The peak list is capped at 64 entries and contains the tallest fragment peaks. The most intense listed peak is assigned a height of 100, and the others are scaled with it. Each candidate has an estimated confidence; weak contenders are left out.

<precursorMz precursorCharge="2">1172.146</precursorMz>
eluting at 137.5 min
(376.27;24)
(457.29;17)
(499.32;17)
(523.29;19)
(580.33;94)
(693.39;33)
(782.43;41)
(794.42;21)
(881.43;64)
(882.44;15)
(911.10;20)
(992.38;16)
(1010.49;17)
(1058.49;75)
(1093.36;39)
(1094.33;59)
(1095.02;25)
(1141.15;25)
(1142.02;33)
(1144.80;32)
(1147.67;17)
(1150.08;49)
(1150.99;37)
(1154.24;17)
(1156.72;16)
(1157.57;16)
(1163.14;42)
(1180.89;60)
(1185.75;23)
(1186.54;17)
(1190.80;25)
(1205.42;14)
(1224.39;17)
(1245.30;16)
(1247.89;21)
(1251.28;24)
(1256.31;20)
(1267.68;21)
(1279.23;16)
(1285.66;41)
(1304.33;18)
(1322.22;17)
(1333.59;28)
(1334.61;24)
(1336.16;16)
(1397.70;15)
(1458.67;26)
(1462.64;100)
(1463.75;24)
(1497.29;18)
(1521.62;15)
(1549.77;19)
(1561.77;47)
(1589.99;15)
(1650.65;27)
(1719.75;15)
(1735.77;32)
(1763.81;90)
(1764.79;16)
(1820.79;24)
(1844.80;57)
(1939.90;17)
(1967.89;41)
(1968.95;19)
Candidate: (+229.16)-IRPGEFEQFESTIGFK(+229.16)
Conf.: high
Modified residues: a TMT 6/10/11-plex tag on the N-terminus and a TMT 6/10/11-plex tag on K16
Chemical formula: C103[13C]8H169N23[15N]2O30
Theoretical neutral mass: 2342.2676 Da
Explained intensity: 58%
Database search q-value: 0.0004
Protein match: Band 4.1-like protein 3 (EPB41L3, Q9Y2J2)
Location: 351-366
Protein's organism: Homo sapiens
Precursor neutral mass: 2342.277 Da
Residues whose order the peaks leave open: I1-R2, P3-E5, F6-E7
Identified fragments: 376.27 -> y1; 499.32 -> b2; 523.29 -> y2; 580.33 -> y3; 693.39 -> y4; 782.43 -> b5; 794.42 -> y5; 881.43 -> y6; 882.44 -> y6 iso1; 911.10 -> b14^2; 1010.49 -> y7; 1058.49 -> b7; 1157.57 -> y8; 1163.14 -> precursor-H2O^2; 1267.68 -> y9-H2O; 1285.66 -> y9; 1333.59 -> b9; 1334.61 -> b9 iso1; 1397.70 -> y10-NH3; 1462.64 -> b10; 1463.75 -> b10 iso1; 1549.77 -> b11; 1561.77 -> y11; 1650.65 -> b12; 1763.81 -> b13; 1764.79 -> b13 iso1; 1820.79 -> b14; 1844.80 -> y14; 1939.90 -> a15; 1967.89 -> b15; 1968.95 -> b15 iso1

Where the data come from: Origin (species): Homo sapiens. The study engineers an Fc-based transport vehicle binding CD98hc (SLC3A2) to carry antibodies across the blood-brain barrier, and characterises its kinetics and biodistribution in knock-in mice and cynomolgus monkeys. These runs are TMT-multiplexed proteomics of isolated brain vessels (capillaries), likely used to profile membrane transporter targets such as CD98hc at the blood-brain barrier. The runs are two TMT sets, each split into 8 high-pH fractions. Peptides were produced with trypsin as the protease. Instrument: Orbitrap Fusion, CID. Expect fragment mass errors of up to 0.5 m/z.